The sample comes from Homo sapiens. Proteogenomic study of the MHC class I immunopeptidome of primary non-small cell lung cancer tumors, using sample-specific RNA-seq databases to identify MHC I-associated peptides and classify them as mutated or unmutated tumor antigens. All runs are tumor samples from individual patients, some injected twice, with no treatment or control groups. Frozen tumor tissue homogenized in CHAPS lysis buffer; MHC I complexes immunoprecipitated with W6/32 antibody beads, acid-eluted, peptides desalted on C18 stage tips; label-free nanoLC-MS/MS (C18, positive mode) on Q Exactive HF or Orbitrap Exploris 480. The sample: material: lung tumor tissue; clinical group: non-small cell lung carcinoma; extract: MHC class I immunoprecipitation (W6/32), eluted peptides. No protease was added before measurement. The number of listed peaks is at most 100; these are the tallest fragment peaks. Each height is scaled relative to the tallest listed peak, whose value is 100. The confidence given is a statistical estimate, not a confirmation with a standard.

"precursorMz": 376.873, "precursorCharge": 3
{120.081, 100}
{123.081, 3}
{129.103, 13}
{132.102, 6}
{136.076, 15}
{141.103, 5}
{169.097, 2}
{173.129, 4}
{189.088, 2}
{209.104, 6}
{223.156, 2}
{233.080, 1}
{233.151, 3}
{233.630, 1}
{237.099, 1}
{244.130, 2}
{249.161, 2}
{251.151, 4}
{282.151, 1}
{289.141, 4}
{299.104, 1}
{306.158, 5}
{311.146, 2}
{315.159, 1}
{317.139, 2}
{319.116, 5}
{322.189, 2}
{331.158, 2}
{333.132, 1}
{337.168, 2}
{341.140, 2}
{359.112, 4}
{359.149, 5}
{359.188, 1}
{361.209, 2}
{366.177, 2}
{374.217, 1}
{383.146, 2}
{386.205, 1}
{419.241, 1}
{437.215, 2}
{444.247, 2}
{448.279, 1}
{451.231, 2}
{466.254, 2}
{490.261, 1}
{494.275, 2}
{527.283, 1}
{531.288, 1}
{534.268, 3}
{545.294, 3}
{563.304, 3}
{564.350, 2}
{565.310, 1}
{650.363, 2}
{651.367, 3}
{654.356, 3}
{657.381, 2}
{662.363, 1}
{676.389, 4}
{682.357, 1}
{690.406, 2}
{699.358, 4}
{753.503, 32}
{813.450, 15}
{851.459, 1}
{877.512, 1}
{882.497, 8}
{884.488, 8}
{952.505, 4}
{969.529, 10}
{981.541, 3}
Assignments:
ion	m/z
y1	132.102
y2	233.151
y4	448.279
y5	563.304
y6	676.389
y7	813.450
y8	884.488
y9	981.541
y5-H2O	545.294
int(PA-CO)	141.103
int(PA)	169.097
int(ST)	189.088
int(AH)	209.104
int(HL-CO)	223.156
int(DK)	244.130
int(HL)	251.151
int(PAH)	306.158
int(AHL)	322.189
int(HLD)	366.177
int(PAHL)	419.241
int(AHLD)	437.215
int(LDKS)	444.247
int(HLDK)	494.275
int(PAHLD)	534.268
int(PAHLDK)	662.363
Imm-F	120.081
Potential peptides:
  FPAHLDKSTL, probability 99%
Modified residues: none
Chemical formula: C52H81N13O15
Share of listed intensity explained: 54%
Backbone bonds with an ion: 8 of 9
Precursor neutral mass: 1127.597 Da
Order taken from the database: K7-S8